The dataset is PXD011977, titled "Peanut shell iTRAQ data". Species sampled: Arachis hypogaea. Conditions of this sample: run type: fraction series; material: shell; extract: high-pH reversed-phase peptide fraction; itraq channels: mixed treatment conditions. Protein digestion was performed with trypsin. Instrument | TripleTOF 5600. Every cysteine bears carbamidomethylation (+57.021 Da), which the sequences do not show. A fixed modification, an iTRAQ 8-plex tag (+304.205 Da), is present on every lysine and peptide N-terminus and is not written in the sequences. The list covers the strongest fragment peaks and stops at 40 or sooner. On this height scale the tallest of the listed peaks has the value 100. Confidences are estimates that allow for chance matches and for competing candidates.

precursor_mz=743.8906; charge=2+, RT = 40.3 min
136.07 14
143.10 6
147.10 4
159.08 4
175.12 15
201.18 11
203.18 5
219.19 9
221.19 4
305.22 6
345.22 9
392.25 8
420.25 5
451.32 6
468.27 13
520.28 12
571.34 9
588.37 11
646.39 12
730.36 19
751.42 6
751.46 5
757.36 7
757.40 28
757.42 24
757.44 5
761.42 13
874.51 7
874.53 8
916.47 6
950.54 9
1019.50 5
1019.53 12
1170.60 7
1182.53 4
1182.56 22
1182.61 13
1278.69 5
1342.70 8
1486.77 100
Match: YFDWPEGLR
Estimated probability: 0.99
Also possible: nothing close
Monoisotopic mass: 1485.7559 Da | Mass error: +7.2 ppm | Intensity explained: 22% | Cleavages seen: 4 of 8
Ions assigned:
imm. Y: 136.07
y(1): 175.12
y(3): 345.22
b(1): 468.27
b(3): 730.36
y(6): 757.40
y(8): 1019.50